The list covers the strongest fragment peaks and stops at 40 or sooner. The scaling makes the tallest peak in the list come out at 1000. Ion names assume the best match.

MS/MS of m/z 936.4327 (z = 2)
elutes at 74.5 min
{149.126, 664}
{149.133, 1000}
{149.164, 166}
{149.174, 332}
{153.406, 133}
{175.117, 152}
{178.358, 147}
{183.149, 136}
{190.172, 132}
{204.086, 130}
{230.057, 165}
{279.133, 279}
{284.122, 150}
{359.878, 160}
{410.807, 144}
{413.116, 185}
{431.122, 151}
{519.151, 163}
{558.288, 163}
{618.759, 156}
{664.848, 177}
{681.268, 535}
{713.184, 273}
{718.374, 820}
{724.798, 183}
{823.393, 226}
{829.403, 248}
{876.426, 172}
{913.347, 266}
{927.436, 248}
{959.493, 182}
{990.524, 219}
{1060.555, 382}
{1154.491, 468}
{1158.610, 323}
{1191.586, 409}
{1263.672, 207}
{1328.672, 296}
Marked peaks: 718.374 y8 | 1060.555 y11 | 1191.586 y12 | 1328.672 y13 | 664.848 y13++ | 829.403 y16++ | 431.122 b4 | 681.268 b6 | 913.347 b8 | 1154.491 b10 | 413.116 b4-H2O | 927.436 prec-H2O++
Possible sequences:
1. C[Pyro-carbamidomethyl]ASEIHMTLQPTAGGTSK (35%)
Measured neutral mass: 1870.851 Da

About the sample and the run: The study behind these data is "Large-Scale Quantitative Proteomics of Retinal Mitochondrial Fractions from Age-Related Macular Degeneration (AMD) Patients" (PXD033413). The origin of the sample is Homo sapiens. Conditions of this sample: material: retinal pigment epithelium, organelle-enriched fraction; clinical group: early AMD (Minnesota Grading System stage 2). Digestion of the proteins employed trypsin. Acquired on Orbitrap Fusion Lumos.